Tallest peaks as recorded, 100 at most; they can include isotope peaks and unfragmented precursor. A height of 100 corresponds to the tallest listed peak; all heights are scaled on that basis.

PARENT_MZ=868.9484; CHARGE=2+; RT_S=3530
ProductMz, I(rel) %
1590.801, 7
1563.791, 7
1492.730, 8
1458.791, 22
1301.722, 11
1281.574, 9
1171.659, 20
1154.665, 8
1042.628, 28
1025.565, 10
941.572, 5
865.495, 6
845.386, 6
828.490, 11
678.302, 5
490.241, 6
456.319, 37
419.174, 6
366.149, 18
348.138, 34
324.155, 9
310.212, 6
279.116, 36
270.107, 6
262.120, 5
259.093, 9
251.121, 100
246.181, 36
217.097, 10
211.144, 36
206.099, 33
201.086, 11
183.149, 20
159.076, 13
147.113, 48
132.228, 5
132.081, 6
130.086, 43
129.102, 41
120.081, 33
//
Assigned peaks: imm F at 120.081 | y1-H2O at 129.102 | y1-NH3 at 130.086 | y1 at 147.113 | int. SA at 159.076 | int. PL-CO at 183.149 | int. AE at 201.086 | int. PL at 211.144 | y2 at 246.181 | a2 at 251.121 | int. EE at 259.093 | b2 at 279.116 | int. PLV at 310.212 | b3-H2O at 348.138 | b3 at 366.149 | b4-H2O at 419.174 | y4 at 456.319 | y7 at 828.490 | y8 at 941.572 | y9 at 1042.628 | y10 at 1171.659 | b11 at 1281.574 | y13 at 1458.791 | b14 at 1590.801
Candidates:
  MFSAEETLSREPLVK [almost certain]
Molecular formula: C76H125N19O25S; Calculated mass: 1735.8815 Da; Cleavages seen: 9 of 14; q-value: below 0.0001; Protein: Glycerol-3-phosphate dehydrogenase (BG04_2825, A0A0B6ASZ3); Protein positions: 138-152; Protein's organism: Priestia megaterium; Measured neutral mass: 1735.882 Da; Stretches of unproven order: M1-F2, A4-E5, S9-E11, P12-L13

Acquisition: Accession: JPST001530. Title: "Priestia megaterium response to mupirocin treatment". Sample source (organism): Priestia megaterium NBRC 15308 = ATCC 14581. Proteomic analysis of Priestia megaterium cells on a Q Exactive mass spectrometer. The sample: strain: NBRC 15308 (ATCC 14581). Protease: trypsin. Which instrument? Q Exactive.